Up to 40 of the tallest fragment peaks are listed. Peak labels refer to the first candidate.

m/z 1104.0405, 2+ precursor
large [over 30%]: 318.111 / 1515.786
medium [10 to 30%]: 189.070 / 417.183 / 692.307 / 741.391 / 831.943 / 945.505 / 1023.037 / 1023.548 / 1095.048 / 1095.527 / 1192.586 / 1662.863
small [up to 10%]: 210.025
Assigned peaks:
189.07  b2
318.11  b3
417.18  b4
692.31  b6
741.39  y7
831.94  y15^2+
945.51  y17^2+
1095.05  precursor-H2O^2+
1095.53  precursor-NH3^2+
1515.79  y14
1662.86  y15
Best candidate: GMEVQFPYDKASIGHEGTLK
Posterior probability: 0.90
Elemental formula: C98H151N25O31S | Theoretical neutral mass: 2206.0729 Da | Precursor error: -2.9 ppm | Share of listed intensity explained: 84% | Cleavages seen: 6 of 19 | Protein match: Leucine--tRNA ligase (leuS, Q88DN1) | Organism: Pseudomonas putida | Residues the ladder does not order: G1-M2, P7-I13, G14-K20

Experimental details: Organism: Pseudomonas putida KT2440. Recorded for this sample: strain: PaW85 (KT2440 isogenic); material: whole cells; genotype: truA deletion; medium: M9 glucose + casamino acids; time: mid-log phase. The proteins underwent trypsin digestion. Run on LTQ Orbitrap XL.